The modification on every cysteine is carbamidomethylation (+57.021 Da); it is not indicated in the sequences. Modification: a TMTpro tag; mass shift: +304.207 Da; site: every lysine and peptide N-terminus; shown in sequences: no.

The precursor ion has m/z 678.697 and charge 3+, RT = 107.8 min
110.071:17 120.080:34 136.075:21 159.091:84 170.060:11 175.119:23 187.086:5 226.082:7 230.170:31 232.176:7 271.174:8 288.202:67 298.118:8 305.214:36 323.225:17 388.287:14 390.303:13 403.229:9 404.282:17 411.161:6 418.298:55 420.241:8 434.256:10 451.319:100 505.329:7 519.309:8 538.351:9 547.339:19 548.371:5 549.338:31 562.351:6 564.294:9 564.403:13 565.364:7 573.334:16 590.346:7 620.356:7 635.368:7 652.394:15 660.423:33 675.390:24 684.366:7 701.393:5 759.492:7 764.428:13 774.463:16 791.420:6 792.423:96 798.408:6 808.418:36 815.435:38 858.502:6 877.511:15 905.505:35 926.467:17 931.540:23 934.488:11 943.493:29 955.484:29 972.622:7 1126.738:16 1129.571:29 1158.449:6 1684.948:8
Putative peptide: IMENIWQNQGLDLR - 0.99
Theoretical neutral mass: 2033.0689 Da; Matched intensity: 49%; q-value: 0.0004; Organism: Mus musculus; Measured neutral mass: 2033.069 Da; Order not fixed by the main ion series: E3-N4, G10-L11
Assignments:
ion	m/z
immonium W	159.09
y1	175.12
y2-NH3	271.17
y2	288.20
tag ion	305.21
a1	390.30
y3	403.23
b1	418.30
b2	549.34
y5	573.33
y6-NH3	684.37
y6	701.39
a4	764.43
b4	792.42
y7-NH3	798.41
y7	815.44
a5	877.51
b5	905.51
y8-NH3	926.47
y8	943.49
y9	1129.57

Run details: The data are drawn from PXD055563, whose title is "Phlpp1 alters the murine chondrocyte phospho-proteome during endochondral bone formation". organism=Mus musculus. The protease here was trypsin. These spectra were measured on Orbitrap Fusion Lumos.